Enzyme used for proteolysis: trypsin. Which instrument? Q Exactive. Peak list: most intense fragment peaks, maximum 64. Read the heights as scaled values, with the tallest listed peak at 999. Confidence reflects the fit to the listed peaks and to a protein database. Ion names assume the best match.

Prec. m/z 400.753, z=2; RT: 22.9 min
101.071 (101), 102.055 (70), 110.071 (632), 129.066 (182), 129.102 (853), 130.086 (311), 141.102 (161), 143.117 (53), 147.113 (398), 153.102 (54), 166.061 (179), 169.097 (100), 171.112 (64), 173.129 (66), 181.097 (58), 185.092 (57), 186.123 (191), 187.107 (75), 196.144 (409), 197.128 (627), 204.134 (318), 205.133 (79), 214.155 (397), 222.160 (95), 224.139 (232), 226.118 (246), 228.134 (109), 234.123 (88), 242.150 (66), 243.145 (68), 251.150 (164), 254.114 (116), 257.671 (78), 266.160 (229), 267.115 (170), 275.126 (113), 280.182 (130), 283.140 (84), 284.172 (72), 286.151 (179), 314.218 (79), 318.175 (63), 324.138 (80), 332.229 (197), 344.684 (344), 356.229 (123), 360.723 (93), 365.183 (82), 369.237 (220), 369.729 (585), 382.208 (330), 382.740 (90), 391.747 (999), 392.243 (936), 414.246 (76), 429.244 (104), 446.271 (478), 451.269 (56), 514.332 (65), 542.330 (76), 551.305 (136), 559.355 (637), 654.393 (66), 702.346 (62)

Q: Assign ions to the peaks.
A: 101.071 a1; 129.102 y1-18; 130.086 y1-17; 147.113 y1; 186.123 y2-18; 187.107 y2-17; 204.134 y2; 214.155 a2; 224.139 b2-18; 242.150 b2; 280.182 y5(2+); 318.175 y3; 356.229 internal IKN; 391.747 precursor-18(2+); 392.243 precursor-17(2+); 429.244 y4-17; 446.271 y4; 542.330 y5-17; 559.355 y5; 654.393 b6

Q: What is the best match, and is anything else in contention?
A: {"QLIKNGK": "95%"}

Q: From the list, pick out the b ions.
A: b2 and b6.

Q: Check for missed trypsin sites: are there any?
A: Uncut after K4; total 1.

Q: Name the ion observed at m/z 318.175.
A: mz=318.175; ion=y3; description=the last 3 residues (NGK), charge 1+

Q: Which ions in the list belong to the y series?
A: y1, y2, y3, y4 and y5.